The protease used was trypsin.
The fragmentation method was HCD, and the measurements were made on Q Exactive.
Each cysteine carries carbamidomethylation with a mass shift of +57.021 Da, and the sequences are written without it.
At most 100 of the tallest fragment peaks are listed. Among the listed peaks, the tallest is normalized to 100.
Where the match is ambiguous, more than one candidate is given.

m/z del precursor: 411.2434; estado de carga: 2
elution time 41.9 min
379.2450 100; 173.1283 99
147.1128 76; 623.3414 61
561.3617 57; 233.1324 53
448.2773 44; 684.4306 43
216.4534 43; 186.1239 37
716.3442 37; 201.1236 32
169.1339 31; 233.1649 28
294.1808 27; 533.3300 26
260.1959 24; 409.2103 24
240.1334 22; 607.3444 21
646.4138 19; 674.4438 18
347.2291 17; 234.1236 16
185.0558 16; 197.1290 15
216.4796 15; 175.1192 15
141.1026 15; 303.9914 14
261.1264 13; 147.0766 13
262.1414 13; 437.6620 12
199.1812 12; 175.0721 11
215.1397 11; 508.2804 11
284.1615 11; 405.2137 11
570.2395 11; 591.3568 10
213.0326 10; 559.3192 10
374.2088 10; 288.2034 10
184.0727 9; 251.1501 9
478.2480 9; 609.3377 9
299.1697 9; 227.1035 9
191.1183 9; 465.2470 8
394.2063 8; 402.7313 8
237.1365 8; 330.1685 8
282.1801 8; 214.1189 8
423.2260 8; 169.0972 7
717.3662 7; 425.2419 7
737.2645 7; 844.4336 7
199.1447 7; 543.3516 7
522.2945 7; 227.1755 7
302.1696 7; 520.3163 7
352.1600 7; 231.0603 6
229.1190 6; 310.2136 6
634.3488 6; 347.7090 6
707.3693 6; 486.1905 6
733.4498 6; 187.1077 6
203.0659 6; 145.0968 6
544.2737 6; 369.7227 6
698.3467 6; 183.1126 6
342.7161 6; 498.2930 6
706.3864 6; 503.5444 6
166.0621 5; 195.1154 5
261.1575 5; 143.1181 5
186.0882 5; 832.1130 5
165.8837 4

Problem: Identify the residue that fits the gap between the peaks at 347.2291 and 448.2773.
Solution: The two peaks differ by 101.0482; this matches threonine (T), residue mass 101.0477.

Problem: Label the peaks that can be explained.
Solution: y1+ +K 147.1128, y2+ +I 260.1959, y3+ +S 347.2291, y4+ +T 448.2773, y5+ +I 561.3617, y6+ +L 674.4438, b2+ +M(ox)L 261.1264, b3+ +I 374.2088, y5-H2O+ 543.3516, b2-CH4SO+ 197.1290, b3-CH4SO+ 310.2136, b5-CH4SO+ 498.2930, b5-H2O+ 544.2737, a2+ 233.1324, prec-CH4SO++ 379.2450, prec-NH3++ 402.7313

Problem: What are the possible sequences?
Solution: M(ox)LITSIK (confident, 99%)
Probable co-eluting peptide: TVTVEFK/2 at m/z 412.23, with b2+ 201.1236, y2+ 294.1808, b3+ 302.1696, y3+ 423.2260, y4+ 522.2945, y5+ 623.3414